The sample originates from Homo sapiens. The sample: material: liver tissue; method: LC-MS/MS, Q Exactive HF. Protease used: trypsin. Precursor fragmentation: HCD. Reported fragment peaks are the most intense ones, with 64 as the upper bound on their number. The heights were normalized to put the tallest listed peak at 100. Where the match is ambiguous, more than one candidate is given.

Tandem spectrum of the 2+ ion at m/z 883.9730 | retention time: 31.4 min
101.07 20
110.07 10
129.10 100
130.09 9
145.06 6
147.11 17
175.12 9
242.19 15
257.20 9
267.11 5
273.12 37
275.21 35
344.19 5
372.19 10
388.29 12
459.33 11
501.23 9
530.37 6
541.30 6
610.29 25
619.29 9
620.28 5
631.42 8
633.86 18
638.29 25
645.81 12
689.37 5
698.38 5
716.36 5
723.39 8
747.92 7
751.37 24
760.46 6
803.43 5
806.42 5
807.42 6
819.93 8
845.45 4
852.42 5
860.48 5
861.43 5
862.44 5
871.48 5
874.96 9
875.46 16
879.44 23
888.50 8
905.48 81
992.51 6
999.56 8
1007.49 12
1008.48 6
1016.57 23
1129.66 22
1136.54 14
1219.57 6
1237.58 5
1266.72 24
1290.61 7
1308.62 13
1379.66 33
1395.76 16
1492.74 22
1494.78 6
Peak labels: 101.07 imm(Q), 110.07 imm(H), 129.10 y1-H2O, 130.09 y1-NH3, 145.06 b2, 147.11 y1, 242.19 internal-LK, 257.20 y2-H2O, 267.11 internal-EH, 273.12 b3, 275.21 y2, 344.19 a4, 372.19 b4, 388.29 y3, 459.33 y4, 501.23 b5, 530.37 y5, 610.29 b11-H2O++, 619.29 b11++, 620.28 b6-H2O, 631.42 y6, 633.86 y11++, 638.29 b6, 645.81 b12-H2O++, 689.37 y12-H2O++, 698.38 y12++, 747.92 y13++, 751.37 b7, 760.46 y7, 803.43 y14-NH3++, 871.48 y8-NH3, 874.96 p-H2O++, 875.46 p-NH3++, 879.44 b8, 999.56 y9-NH3, 1007.49 b9, 1016.57 y9, 1129.66 y10, 1136.54 b10, 1219.57 b11-H2O, 1237.58 b11, 1266.72 y11, 1290.61 b12-H2O, 1308.62 b12, 1379.66 b13, 1395.76 y12, 1492.74 b14
Putative IDs:
* SGQVEHLQQETAALKK: 99%
Modified residues: none; Elemental formula: C75H127N23O26; Error: -0.5 ppm; Share of listed intensity explained: 80%; Cleavages seen: 14 of 15; From protein: Golgin subfamily A member 3 (GOLGA3, Q08378); Residues: 821-836; Taxon: Homo sapiens; Observed mass: 1765.931 Da; Order not shown by the fragments: S1-G2